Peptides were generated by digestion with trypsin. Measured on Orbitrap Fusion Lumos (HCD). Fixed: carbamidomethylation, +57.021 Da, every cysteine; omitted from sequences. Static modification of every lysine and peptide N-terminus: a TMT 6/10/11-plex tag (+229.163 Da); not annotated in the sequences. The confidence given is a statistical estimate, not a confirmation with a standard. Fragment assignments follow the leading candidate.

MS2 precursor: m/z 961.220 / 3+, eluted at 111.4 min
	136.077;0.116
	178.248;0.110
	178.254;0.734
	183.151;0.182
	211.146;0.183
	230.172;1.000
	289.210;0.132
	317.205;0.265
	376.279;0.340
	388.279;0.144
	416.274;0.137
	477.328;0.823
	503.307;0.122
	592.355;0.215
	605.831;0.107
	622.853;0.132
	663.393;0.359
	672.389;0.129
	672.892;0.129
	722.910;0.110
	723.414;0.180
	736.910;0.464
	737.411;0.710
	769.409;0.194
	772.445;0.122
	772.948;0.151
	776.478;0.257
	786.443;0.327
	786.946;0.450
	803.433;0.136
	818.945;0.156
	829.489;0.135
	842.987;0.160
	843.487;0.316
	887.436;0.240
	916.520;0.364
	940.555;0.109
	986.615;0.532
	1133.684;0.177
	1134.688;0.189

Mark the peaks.
376.279 y1+ | 477.328 y2+ | 592.355 y3+ | 663.393 y4+ | 776.478 y5+ | 986.615 y7+ | 1133.684 y8+ | 317.205 b1+ | 416.274 b2+ | 503.307 b3+ | 887.436 b7-CH4SO+ | 289.210 a1+ | 388.279 a2+ | 230.172 whole tag | 1134.688 y8+ isotope

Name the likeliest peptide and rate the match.
SVSM(ox)EGDKVEVIFPIIADTK (99%)

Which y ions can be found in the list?
y1, y2, y3, y4, y5, y7 and y8.

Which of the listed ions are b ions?
b1, b2 and b3.